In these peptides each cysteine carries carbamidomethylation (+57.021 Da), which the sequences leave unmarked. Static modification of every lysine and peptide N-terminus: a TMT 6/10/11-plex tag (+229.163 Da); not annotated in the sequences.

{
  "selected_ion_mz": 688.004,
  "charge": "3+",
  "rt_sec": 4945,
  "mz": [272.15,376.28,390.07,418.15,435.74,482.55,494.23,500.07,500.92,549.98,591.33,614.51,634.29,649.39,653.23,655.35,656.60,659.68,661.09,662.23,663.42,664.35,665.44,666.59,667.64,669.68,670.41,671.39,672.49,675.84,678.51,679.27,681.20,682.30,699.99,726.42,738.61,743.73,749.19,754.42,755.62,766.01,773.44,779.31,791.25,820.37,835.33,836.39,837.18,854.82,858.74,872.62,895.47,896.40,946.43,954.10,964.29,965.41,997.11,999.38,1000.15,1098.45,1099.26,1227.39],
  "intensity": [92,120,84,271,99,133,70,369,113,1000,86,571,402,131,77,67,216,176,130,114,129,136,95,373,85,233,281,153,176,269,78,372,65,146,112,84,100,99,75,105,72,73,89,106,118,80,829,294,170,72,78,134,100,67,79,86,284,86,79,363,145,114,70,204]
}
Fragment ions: {"390.07": "y4", "418.15": "y8^2", "482.55": "y9^2", "500.07": "b7^2", "549.98": "b8^2", "614.51": "b9^2", "754.42": "y14^2 or b12-18^2", "835.33": "y8", "836.39": "y8+i", "872.62": "b14^2", "946.43": "y9-18", "964.29": "y9", "965.41": "y9+i", "999.38": "b7", "1098.45": "b8", "1099.26": "b8+i", "1227.39": "b9"}
Leading candidate: VEPEDAEVEPSNFAGSR
Chance of being right: 90%
Matched intensity: 44% | Bond coverage: 5 of 16 | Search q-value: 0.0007 | Protein: Zinc finger CCHC domain-containing protein 2 (Zcchc2, Q69ZB8) | Residues: 288-304 | Organism: Mus musculus | Precursor neutral mass: 2060.990 Da | Order taken from the database: V1-E7, P10-F13, G15-R17

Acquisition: The study's record names Homo sapiens and Mus musculus. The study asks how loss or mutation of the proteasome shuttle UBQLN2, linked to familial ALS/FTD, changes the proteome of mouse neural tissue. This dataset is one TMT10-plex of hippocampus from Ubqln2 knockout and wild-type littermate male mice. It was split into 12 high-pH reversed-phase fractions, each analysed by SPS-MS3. Digestion enzyme: trypsin. Ion dissociation was performed by CID. Fragment m/z values are accurate only to about 0.5.